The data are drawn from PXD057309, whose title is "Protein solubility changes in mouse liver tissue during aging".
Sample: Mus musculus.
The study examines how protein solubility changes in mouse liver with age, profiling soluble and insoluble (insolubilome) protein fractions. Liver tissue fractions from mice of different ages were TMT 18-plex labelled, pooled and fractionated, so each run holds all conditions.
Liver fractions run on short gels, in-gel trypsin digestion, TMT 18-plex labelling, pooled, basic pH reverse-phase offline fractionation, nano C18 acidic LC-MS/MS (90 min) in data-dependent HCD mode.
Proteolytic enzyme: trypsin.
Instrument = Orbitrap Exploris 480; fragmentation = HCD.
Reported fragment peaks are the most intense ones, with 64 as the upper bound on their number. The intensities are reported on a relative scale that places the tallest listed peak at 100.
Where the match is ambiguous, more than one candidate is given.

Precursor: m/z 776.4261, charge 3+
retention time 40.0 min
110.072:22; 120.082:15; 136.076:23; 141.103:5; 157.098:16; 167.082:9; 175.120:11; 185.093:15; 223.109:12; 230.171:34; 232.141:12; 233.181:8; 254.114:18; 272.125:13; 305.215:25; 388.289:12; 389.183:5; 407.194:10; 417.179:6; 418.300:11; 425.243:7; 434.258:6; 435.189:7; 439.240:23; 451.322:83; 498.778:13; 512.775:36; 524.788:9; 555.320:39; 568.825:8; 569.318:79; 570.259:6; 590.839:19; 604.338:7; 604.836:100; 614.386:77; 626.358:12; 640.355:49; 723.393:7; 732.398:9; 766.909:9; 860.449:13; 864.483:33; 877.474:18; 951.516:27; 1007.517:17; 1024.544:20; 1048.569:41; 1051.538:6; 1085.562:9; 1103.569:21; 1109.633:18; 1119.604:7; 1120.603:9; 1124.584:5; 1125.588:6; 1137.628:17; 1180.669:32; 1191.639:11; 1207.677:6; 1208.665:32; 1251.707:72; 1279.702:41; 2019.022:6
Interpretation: [+304.2071]-ERGTEFLAAPSSYYK[+304.2071]
Probability: 0.99
Runners-up: none in contention
PTMs: a TMTpro tag on the N-terminus and a TMTpro tag on K15
Elemental formula: C94[13C]14H165N21[15N]4O31
Calculated monoisotopic mass: 2326.2454 Da
Mass error: +4.7 ppm
Explained intensity: 76%
Bonds covered: 10 of 14
Protein: 4-hydroxyphenylpyruvate dioxygenase (Hpd, P49429)
Taxon: Mus musculus
Neutral mass: 2326.256 Da
Fragment assignments: 451.322: y(1)+, 614.386: y(2)+, 864.483: y(4)+, 951.516: y(5)+, 1048.569: y(6)+, 524.788: y(6)++, 1119.604: y(7)+, 434.258: b(1)+, 877.474: b(5)+, 439.240: b(5)++, 1024.544: b(6)+, 512.775: b(6)++, 1137.628: b(7)+, 569.318: b(7)++, 1208.665: b(8)+, 604.836: b(8)++, 1279.702: b(9)+, 640.355: b(9)++, 732.398: b(11)++, 860.449: b(5)-NH3+, 1007.517: b(6)-NH3+, 1120.603: b(7)-NH3+, 1191.639: b(8)-NH3+, 723.393: b(11)-H2O++, 766.909: b(12)-H2O++, 1109.633: a(7)+, 1180.669: a(8)+, 1251.707: a(9)+, 157.098: internal PS-CO, 167.082: internal PS-H2O, 185.093: internal PS, 254.114: internal PSS-H2O, 272.125: internal PSS, 435.189: internal GTEF, 120.082: Imm-F, 136.076: Imm-Y, 305.215: whole tag